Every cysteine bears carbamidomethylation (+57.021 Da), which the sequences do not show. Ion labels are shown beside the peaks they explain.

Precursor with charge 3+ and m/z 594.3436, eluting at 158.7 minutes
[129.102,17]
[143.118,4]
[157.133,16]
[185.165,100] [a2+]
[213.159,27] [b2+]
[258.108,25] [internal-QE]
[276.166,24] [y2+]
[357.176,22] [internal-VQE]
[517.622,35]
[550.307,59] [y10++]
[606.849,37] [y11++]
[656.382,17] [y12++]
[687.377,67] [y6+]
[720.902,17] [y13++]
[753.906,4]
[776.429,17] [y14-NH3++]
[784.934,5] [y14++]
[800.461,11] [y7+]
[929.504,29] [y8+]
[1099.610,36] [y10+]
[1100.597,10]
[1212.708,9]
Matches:
* LVQEVLGIELPKGETR (prob. 0.75)
* LVQEVLGLELPKGETR (prob. 0.25)

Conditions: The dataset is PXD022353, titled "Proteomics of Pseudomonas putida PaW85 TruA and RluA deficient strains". Sample source (organism): Pseudomonas putida KT2440. Sample details: strain: PaW85 (KT2440 isogenic); material: whole cells; genotype: wild type; medium: M9 glucose + casamino acids; time: mid-log phase. Protease: trypsin. Instrument | LTQ Orbitrap XL.